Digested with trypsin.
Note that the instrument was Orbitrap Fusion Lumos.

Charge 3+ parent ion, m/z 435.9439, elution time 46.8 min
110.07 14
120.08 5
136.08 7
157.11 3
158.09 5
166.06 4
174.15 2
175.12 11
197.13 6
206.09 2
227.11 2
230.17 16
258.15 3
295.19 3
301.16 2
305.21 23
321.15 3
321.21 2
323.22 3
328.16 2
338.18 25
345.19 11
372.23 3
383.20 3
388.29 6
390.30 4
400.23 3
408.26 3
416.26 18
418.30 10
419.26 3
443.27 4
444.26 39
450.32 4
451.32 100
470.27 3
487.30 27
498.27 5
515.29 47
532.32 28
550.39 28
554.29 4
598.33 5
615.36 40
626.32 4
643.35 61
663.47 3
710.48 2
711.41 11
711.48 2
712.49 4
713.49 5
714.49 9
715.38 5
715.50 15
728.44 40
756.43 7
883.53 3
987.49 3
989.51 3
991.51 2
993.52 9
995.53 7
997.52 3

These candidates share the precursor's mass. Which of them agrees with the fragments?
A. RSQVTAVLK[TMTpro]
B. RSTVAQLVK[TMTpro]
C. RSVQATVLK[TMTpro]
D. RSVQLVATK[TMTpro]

B
Per candidate, the matched b and y ions number 3 for A, 9 for B, 3 for C and 1 for D.

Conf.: confident, 99%
Peak annotations:
mz,ion
227.11,b2-NH3
258.15,b5^2
305.21,whole tag
328.16,b3-NH3
345.19,b3
416.26,a4
444.26,b4
451.32,y1
487.30,a5
498.27,b5-NH3
515.29,b5
550.39,y2
615.36,a6
626.32,b6-NH3
643.35,b6
663.47,y3
728.44,a7
756.43,b7